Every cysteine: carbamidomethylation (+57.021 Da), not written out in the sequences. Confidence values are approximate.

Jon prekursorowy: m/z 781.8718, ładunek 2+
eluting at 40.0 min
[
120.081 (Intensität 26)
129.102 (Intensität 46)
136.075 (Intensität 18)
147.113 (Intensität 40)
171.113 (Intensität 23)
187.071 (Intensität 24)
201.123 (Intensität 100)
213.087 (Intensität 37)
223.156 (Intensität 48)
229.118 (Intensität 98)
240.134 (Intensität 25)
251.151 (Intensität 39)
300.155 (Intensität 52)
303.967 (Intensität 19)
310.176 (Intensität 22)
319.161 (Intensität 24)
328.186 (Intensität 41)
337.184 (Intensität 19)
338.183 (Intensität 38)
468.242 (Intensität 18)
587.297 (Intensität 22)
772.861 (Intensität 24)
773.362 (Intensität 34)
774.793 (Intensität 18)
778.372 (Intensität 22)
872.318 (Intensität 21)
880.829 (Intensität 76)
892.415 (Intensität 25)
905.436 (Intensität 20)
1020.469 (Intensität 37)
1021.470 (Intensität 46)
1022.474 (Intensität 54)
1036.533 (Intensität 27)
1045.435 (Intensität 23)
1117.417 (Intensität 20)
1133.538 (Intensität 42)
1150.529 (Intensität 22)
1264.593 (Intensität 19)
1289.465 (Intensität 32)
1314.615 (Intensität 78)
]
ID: EEMHLEDSANFIK, 90%
Theoretical neutral mass: 1561.7083 Da | Precursor error: +13.3 ppm | Cleavages seen: 3 of 12 | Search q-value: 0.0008 | Protein: Sarcoplasmic/endoplasmic reticulum calcium ATPase 2 (ATP2A2, P16615) | Protein's organism: Homo sapiens | Measured neutral mass: 1561.729 Da | Residues the ladder does not order: E1-M3, L5-I12
Fragment annotation:
[
120.081 (Intensität 26) F immonium
129.102 (Intensität 46) y1-H2O
136.075 (Intensität 18) ?
147.113 (Intensität 40) y1
171.113 (Intensität 23) ?
187.071 (Intensität 24) ?
201.123 (Intensität 100) ?
213.087 (Intensität 37) ?
223.156 (Intensität 48) ?
229.118 (Intensität 98) ?
240.134 (Intensität 25) ?
251.151 (Intensität 39) ?
300.155 (Intensität 52) ?
303.967 (Intensität 19) ?
310.176 (Intensität 22) ?
319.161 (Intensität 24) ?
328.186 (Intensität 41) ?
337.184 (Intensität 19) ?
338.183 (Intensität 38) ?
468.242 (Intensität 18) ?
587.297 (Intensität 22) y10++
772.861 (Intensität 24) p-H2O++
773.362 (Intensität 34) p-NH3++
774.793 (Intensität 18) ?
778.372 (Intensität 22) ?
872.318 (Intensität 21) ?
880.829 (Intensität 76) ?
892.415 (Intensität 25) ?
905.436 (Intensität 20) y8-H2O
1020.469 (Intensität 37) ?
1021.470 (Intensität 46) ?
1022.474 (Intensität 54) ?
1036.533 (Intensität 27) y9
1045.435 (Intensität 23) ?
1117.417 (Intensität 20) ?
1133.538 (Intensität 42) ?
1150.529 (Intensität 22) ?
1264.593 (Intensität 19) ?
1289.465 (Intensität 32) ?
1314.615 (Intensität 78) ?
]
Likely interfering peptide: DLVASVPDMQGDGEDNHMDGDK/3 at m/z 782.33, with b2 229.118, y3 319.161, b3 328.186, y10 1117.417, y12 1289.465

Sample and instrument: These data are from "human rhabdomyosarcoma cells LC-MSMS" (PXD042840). The analysed material came from Homo sapiens. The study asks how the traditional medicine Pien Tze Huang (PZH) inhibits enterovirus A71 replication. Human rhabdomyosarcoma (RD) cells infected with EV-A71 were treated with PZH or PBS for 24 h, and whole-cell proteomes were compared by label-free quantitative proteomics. Sample details: strain: RD cell line; EV-A71 strain H; material: cells; medium: DMEM with 2% FBS; treatment: EV-A71 infection + vehicle (PBS); dose: MOI 0.01; time: 24 h. Enzyme used for proteolysis: trypsin. Measured on Q Exactive HF (HCD).